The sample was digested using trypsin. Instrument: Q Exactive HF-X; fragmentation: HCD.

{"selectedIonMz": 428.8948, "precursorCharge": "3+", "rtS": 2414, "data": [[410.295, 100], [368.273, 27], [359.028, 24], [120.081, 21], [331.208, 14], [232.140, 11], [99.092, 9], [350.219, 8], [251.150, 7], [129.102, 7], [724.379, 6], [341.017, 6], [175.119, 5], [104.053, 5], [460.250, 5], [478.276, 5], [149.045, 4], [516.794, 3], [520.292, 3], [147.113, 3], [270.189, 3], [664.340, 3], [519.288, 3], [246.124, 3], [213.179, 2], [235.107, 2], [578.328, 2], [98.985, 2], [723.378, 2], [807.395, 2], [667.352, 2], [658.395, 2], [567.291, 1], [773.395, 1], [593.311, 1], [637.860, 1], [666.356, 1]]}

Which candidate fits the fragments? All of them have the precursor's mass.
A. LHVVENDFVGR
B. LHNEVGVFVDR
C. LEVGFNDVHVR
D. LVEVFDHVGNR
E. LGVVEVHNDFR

A, i.e. LHVVENDFVGR. Matched fragment ions of the b and y series: 8 for A, 3 for B, 1 for C, 1 for D and 1 for E.

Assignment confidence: 99%
Fragment annotation: 175.119 (y1), 232.140 (y2), 331.208 (y3), 478.276 (y4), 251.150 (b2), 350.219 (b3), 578.328 (b5), 807.395 (b7), 120.081 (imm. F)